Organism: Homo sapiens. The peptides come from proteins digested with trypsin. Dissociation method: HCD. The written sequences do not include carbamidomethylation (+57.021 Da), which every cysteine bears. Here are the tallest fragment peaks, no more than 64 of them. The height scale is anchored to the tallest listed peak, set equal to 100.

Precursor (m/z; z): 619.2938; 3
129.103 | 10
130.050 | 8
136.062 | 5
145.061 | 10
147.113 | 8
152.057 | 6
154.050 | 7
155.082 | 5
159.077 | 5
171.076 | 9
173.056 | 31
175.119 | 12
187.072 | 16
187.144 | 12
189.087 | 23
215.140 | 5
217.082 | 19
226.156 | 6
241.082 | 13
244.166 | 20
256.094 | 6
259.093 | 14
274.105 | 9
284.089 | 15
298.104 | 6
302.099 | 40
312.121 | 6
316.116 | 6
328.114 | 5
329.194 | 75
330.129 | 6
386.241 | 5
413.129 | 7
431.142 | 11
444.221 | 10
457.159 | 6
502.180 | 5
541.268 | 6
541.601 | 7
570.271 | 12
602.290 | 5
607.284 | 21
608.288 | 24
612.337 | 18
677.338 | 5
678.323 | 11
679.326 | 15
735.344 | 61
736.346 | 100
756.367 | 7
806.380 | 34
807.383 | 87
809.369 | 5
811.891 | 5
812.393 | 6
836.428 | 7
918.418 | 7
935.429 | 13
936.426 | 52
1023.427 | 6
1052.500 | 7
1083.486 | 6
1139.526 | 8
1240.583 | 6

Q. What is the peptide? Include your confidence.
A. SEQGTLTSSESHPEAAPK
ID confidence: 0.99

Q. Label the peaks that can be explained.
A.
y1 147.113
y2 244.166
y4 386.241
y6 612.337
y8 836.428
y10 1052.500
y11 1139.526
y11++ 570.271
y12 1240.583
y13++ 677.338
y15++ 756.367
b2 217.082
y1-H2O 129.103
y2-H2O 226.156
y16-NH3++ 811.891
b3-NH3 328.114
a2 189.087
y16-NH3++ M+1 812.393
Another precursor seems to contribute: DGEEAGAYDGPR (2+, m/z 618.76): b2 173.056, y1 175.119, b3 302.099, y3 329.194, b4 431.142, y4 444.221, b5 502.180, y5 607.284, y6 678.323, y7 735.344, y8 806.380, y9 935.429